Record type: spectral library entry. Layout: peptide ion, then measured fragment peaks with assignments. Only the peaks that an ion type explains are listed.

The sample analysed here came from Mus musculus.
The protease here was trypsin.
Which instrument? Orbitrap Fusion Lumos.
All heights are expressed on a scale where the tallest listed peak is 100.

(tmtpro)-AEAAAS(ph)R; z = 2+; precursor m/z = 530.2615
> 112.087 | 4 "Imm-R-NH3"
> 158.092 | 4 "y1-NH3"
> 175.119 | 13 "y1"
> 305.214 | 4 "tag ion"
> 348.256 | 1 "a1"
> 376.251 | 1 "b1"
> 457.251 | 3 "y5-H3PO4"
> 481.273 | 100 "prec-H3PO4++"
> 505.294 | 3 "b2"
> 576.331 | 4 "b3"
> 647.368 | 4 "b4"
Confidence: 0.98

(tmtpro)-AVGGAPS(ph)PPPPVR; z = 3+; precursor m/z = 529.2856
> 175.119 | 7 "y1"
> 195.113 | 2 "int. PP"
> 234.650 | 2 "y4++"
> 237.063 | 2 "int. PS(ph)-CO"
> 265.058 | 7 "int. PS(ph)"
> 305.215 | 6 "tag ion"
> 348.257 | 7 "a1"
> 354.214 | 1 "y3-NH3"
> 371.240 | 6 "y3"
> 376.252 | 27 "b1"
> 391.237 | 1 "int. PPPV"
> 447.326 | 2 "a2"
> 451.266 | 5 "y4-NH3"
> 468.293 | 33 "y4"
> 475.320 | 16 "b2"
> 532.341 | 17 "b3"
> 548.319 | 8 "y5-NH3"
> 561.368 | 4 "a4"
> 565.346 | 100 "y5"
> 589.363 | 74 "b4"
> 632.405 | 38 "a5"
> 645.373 | 2 "y6-NH3"
> 660.400 | 70 "b5"
> 662.398 | 43 "y6"
> 731.420 | 11 "y7-H3PO4"
> 826.474 | 5 "b7-H3PO4"
> 828.472 | 33 "y8-H3PO4"
> 1013.552 | 2 "y11-H3PO4"
Confidence: 0.99

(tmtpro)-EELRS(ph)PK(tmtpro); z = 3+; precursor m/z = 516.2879
> 305.214 | 16 "tag ion"
> 416.746 | 15 "b4++"
> 434.257 | 9 "b1"
> 443.793 | 8 "y5-H3PO4++"
> 451.320 | 36 "y1"
> 492.782 | 5 "y5++"
> 500.245 | 8 "b5++"
> 535.304 | 4 "a2"
> 548.372 | 100 "y2"
> 563.300 | 25 "b2"
> 617.394 | 5 "y3-H3PO4"
> 676.384 | 7 "b3"
> 901.506 | 41 "b5-H3PO4"
Confidence: 0.99

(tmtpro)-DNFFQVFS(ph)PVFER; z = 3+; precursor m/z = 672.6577
> 120.081 | 99 "Imm-F"
> 169.133 | 3 "int. PV-CO"
> 175.119 | 12 "y1"
> 197.128 | 3 "int. PV"
> 276.134 | 6 "int. FQ"
> 277.118 | 2 "int. FE"
> 286.154 | 2 "y2-H2O"
> 304.161 | 4 "y2"
> 305.214 | 3 "tag ion"
> 420.241 | 13 "b1"
> 434.203 | 4 "y3-NH3"
> 451.230 | 13 "y3"
> 506.289 | 6 "a2"
> 534.284 | 60 "b2"
> 550.298 | 6 "y4"
> 647.351 | 48 "y5"
> 653.357 | 37 "a3"
> 681.352 | 100 "b3"
> 716.372 | 22 "y6-H3PO4"
> 796.338 | 3 "y6-H2O"
> 800.426 | 11 "a4"
> 828.420 | 30 "b4"
> 863.440 | 75 "y7-H3PO4"
> 928.483 | 5 "a5"
> 956.479 | 25 "b5"
> 962.508 | 32 "y8-H3PO4"
> 1055.543 | 4 "b6"
> 1090.565 | 13 "y9-H3PO4"
> 1171.517 | 2 "y9-NH3"
Confidence: 0.99

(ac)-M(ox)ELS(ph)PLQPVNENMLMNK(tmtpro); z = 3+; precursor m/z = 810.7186
> 190.053 | 76 "b1"
> 255.097 | 16 "b2-CH4SO"
> 305.214 | 39 "tag ion"
> 311.171 | 24 "int. PVN"
> 319.096 | 35 "b2"
> 339.202 | 18 "int. PLQ"
> 358.136 | 13 "int. NEN"
> 440.214 | 17 "int. PVNE"
> 451.320 | 93 "y1"
> 501.200 | 16 "b4-H3PO4"
> 548.335 | 14 "y2-NH3"
> 554.257 | 24 "int. PVNEN"
> 565.363 | 83 "y2"
> 598.254 | 32 "b5-H3PO4"
> 679.374 | 11 "y3-NH3"
> 685.296 | 25 "int. PVNENM"
> 696.403 | 100 "y3"
> 711.339 | 24 "b6-H3PO4"
> 839.396 | 56 "b7-H3PO4"
> 940.526 | 11 "y5"
> 1035.517 | 11 "b9-H3PO4"
Confidence: 0.99